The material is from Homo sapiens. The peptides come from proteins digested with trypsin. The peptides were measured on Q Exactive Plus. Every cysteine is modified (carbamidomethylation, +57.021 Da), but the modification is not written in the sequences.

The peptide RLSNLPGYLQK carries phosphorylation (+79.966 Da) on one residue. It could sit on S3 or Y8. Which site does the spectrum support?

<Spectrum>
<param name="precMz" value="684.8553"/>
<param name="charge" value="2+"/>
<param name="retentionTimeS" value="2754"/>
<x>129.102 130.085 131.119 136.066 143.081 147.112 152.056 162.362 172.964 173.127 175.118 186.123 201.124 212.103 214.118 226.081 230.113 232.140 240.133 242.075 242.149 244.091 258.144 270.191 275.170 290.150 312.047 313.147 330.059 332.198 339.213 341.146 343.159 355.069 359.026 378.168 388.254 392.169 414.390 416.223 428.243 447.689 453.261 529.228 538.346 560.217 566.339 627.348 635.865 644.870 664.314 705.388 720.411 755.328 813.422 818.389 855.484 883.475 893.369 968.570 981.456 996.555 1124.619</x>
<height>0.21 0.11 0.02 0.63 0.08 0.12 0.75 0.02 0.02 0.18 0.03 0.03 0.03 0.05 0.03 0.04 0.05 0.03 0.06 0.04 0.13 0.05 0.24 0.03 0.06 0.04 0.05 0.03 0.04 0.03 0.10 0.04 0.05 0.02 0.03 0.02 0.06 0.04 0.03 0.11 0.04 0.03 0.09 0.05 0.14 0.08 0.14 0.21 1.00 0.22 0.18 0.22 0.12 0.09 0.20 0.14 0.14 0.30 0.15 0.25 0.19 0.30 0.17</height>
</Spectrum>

Compatible with b5 at 664.314, y6 at 705.388 and b7 at 818.389: S3. Not compatible: Y8. The site is S3: RLS[Phospho]NLPGYLQK.

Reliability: firm, 99%
Peak labels: 129.10 [y1-H2O], 130.09 [y1-NH3], 147.11 [y1], 242.15 [internal LQ], 258.14 [y2-NH3], 270.19 [b2], 275.17 [y2], 332.20 [b6-H3PO4^2], 339.21 [b3-H3PO4], 388.25 [y3], 566.34 [b5-H3PO4], 635.87 [prec-H3PO4^2], 664.31 [b5], 705.39 [y6], 720.41 [b7-H3PO4], 818.39 [b7], 883.48 [b8-H3PO4], 981.46 [b8], 996.56 [b9-H3PO4], 1124.62 [b10-H3PO4]